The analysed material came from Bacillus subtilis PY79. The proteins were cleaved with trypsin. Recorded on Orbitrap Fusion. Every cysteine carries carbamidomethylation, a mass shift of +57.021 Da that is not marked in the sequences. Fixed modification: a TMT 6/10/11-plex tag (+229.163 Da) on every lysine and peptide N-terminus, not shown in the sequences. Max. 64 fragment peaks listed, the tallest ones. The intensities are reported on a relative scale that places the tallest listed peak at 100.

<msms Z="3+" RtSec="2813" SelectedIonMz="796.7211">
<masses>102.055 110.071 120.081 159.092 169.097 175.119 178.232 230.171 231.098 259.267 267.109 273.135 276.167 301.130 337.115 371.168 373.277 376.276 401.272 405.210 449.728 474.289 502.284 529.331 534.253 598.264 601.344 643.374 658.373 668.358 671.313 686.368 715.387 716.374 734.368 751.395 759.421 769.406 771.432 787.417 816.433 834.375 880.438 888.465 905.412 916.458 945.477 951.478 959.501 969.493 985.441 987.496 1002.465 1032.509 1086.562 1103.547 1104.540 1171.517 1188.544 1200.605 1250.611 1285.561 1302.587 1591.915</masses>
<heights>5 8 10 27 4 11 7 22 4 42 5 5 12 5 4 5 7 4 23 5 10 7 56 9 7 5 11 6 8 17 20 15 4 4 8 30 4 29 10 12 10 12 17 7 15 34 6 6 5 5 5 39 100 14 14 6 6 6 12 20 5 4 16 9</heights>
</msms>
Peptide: TGNPSTEAVNWPAYHEETR (very high)
Modified residues: only the fixed ones; Mass error: +2.9 ppm; Bonds covered: 15 of 18; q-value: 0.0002; From protein: Para-nitrobenzyl esterase (pnbA, P37967); Observed mass: 2387.141 Da
Assignments: y8 1002.465, b3 502.284, b8 987.496, b7 916.458, b6-H2O 769.406, immonium W 159.092, tag ion 230.171, b10 1200.605, y5 671.313, b5-H2O 668.358, y10 1302.587, b5 686.368, y7 905.412, b9 1086.562, y6 834.375, y2 276.167, b6 787.417, y9 1188.544, y1 175.119, immonium H 110.071, a5 658.373, y4 534.253, a7 888.465, a3 474.289, y9-NH3 1171.517, int(PAYHE) 598.264, y8-NH3 985.441, int(NW-CO) 273.135, a8 959.501, b8-H2O 969.493, y3 405.210, immonium E 102.055, int(NW) 301.130, int(HE) 267.109, a6 759.421, int(TE) 231.098, int(PA) 169.097, y10-NH3 1285.561